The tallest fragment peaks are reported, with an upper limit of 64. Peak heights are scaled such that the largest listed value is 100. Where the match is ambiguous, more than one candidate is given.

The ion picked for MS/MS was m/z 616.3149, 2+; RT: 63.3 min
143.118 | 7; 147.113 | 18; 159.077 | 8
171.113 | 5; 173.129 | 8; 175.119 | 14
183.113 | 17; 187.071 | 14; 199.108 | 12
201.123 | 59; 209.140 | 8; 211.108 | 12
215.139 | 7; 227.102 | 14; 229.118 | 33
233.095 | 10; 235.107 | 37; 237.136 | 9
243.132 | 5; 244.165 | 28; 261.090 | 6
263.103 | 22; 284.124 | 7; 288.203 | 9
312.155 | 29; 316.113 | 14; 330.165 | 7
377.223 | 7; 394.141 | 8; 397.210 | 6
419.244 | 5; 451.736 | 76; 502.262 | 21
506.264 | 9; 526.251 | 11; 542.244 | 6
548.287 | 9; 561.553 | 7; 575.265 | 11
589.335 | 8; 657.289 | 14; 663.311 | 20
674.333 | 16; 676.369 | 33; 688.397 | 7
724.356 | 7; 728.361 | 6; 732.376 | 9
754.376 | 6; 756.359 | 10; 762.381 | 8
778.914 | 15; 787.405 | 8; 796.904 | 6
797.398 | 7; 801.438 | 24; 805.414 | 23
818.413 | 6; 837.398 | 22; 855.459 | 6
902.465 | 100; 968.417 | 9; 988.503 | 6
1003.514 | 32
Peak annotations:
  147.113 y1
  377.223 y3
  506.264 y4
  676.369 y6
  805.414 y7
  902.465 y8
  451.736 y8(2+)
  1003.514 y9
  502.262 y9(2+)
  229.118 b2
  330.165 b3
  787.405 y7-H2O
  211.108 b2-H2O
  312.155 b3-H2O
  837.398 b8-H2O
  201.123 a2
  143.118 int GL-CO
  159.077 int EG-CO
  171.113 int GL
  187.071 int EG
  199.108 int TP
  215.139 int LQ[Deamidated]-CO
  227.102 int PE
  233.095 int Q[Deamidated]M-CO
  243.132 int LQ[Deamidated]
  261.090 int Q[Deamidated]M
  284.124 int PEG
  397.210 int PEGL
  526.251 int PEGLQ[Deamidated]
  657.289 int PEGLQ[Deamidated]M
Assignment: EVTPEGLQ[Deamidated]MVK (99%)
Elemental formula: C53H90N12O19S | Calculated monoisotopic mass: 1230.6166 Da | Share of listed intensity explained: 61% | Source protein: Bifunctional phosphoribosylaminoimidazole carboxylase/phosphoribosylaminoimidazole succinocarboxamide synthetase (PAICS, P22234) | Location: 236-246 | Taxon: Homo sapiens | Measured neutral mass: 1230.615 Da | Order not fixed by the main ion series: E1-V2, G6-L7, M9-V10

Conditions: Sample origin: Homo sapiens. Enzymatic digestion was performed using trypsin. Which fragmentation method? HCD.